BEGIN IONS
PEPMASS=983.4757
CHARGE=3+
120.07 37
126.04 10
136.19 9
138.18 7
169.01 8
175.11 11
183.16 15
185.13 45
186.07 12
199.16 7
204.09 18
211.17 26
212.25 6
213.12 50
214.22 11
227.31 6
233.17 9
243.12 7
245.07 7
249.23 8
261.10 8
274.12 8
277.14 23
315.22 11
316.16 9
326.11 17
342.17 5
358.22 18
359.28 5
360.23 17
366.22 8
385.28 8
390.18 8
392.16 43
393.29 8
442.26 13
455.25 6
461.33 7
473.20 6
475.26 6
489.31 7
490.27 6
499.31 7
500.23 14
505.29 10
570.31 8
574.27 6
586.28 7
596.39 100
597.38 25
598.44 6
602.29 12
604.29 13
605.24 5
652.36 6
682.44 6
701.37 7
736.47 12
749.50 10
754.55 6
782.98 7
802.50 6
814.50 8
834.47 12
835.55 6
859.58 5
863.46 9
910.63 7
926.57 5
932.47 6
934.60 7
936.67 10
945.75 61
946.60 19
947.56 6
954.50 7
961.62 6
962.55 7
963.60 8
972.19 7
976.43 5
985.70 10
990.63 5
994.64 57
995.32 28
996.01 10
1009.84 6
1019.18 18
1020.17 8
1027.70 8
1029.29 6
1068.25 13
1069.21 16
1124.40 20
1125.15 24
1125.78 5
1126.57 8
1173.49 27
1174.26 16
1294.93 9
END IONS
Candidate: VLFEDPLFPATDDSLYYKGT[Phospho]PGPAVR
Conf.: 98%
Could also be: none close
PTMs: phosphorylation on T20
Elemental formula: C134H199N30O43P
Matched intensity: 48%
Protein match: Calpain-5 (CAPN5, O15484)
Location: 25-50
Organism: Homo sapiens
Order taken from the database: V1-L2, P9-A10, T11-D12, D13-Y17, G19-T20, P23-A24
Ion assignments:
ion	m/z
y1+	175.11
y2+	274.12
y4+	442.26
y5+	499.31
y6+	596.39
y8+	834.47
y9+	962.55
y14++	802.50
y16++	910.63
y18++	994.64
y19++	1068.25
y21++	1173.49
y23++	1294.93
b2+	213.12
b3+	360.23
b4+	489.31
b5+	604.29
b6+	701.37
b7+	814.50
b8+	961.62
y10-H3PO4+	1027.70
y12-H3PO4++	652.36
y19-H3PO4++	1019.18
b3-H2O+	342.17
b5-H2O+	586.28
a2+	185.13
y17++ or y18-H3PO4++	945.75
y20++ or y21-H3PO4++	1124.40
immonium F	120.07
immonium Y	136.19
y6+ isotope	597.38
b5+ isotope	605.24
y8+ isotope	835.55

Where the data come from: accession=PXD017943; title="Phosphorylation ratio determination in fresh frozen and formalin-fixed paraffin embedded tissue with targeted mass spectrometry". The specimen is from Homo sapiens. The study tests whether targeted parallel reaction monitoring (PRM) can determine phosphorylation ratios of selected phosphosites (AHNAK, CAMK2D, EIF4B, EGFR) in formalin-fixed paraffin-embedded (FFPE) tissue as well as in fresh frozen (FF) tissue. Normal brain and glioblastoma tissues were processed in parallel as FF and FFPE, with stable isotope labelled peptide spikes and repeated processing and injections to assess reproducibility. Sample details: material: fresh frozen brain tissue; clinical group: normal brain. Note that the instrument was Orbitrap Fusion Lumos. Fragments were measured at unit resolution, so match them within 0.5 m/z.